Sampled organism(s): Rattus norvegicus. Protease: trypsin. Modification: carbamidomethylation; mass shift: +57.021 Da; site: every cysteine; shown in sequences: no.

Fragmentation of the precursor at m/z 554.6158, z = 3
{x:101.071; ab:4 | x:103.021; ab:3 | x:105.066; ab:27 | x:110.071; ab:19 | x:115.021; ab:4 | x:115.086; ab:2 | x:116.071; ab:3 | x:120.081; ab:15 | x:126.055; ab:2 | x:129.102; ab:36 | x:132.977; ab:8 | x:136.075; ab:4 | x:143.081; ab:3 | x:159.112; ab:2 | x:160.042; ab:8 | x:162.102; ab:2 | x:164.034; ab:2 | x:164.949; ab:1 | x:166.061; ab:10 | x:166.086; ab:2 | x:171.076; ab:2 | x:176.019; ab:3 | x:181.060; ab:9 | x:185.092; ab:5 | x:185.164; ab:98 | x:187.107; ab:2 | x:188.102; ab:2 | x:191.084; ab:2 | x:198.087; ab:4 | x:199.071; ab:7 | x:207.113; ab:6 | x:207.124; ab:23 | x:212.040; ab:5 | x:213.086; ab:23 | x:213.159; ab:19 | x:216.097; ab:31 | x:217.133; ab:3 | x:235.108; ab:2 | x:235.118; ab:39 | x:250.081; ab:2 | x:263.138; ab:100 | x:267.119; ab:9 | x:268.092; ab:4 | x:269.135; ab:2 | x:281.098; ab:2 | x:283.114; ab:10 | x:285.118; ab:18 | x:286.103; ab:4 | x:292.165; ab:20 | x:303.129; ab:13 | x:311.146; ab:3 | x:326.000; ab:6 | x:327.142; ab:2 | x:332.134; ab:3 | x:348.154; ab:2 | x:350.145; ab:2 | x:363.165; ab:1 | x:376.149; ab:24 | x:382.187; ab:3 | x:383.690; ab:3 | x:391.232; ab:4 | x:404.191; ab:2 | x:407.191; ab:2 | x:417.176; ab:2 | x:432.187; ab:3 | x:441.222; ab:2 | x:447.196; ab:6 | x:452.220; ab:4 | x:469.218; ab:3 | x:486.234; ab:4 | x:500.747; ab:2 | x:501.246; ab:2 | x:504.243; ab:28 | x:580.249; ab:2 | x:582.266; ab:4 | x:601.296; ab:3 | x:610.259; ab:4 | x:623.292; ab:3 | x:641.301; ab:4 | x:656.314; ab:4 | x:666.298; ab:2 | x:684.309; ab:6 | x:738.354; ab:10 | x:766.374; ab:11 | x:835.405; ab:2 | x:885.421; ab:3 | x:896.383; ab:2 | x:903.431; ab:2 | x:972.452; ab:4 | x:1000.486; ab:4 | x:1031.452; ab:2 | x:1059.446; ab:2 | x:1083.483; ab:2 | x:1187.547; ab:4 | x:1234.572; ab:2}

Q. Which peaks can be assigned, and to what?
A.
mz,ion
101.071,imm. Q
110.071,imm. H
120.081,imm. F
136.075,imm. Y
166.086,y1
185.164,a2
213.159,b2
263.138,y2
269.135,y4-NH3++
285.118,internal-SQS-H2O
303.129,internal-SQS
350.145,internal-HPD
363.165,internal-QSF
376.149,internal-PDY
382.187,internal-FPH
383.690,y6++
391.232,y3
407.191,internal-DYK
447.196,internal-PHPD
452.220,y7++
469.218,internal-SFPH
500.747,y8++
501.246,y8++ iso1
504.243,internal-PDYK
601.296,internal-PDYKP
610.259,internal-PHPDY
738.354,internal-PHPDYK
766.374,y6
885.421,y7-H2O
903.431,y7
1000.486,y8

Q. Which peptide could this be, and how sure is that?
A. LVSQSFPHPDYKPF
Posterior probability: 0.99

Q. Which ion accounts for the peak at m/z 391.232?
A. The peak at m/z 391.232 is assigned to y3, which represents the last 3 residues (KPF), charge 1+.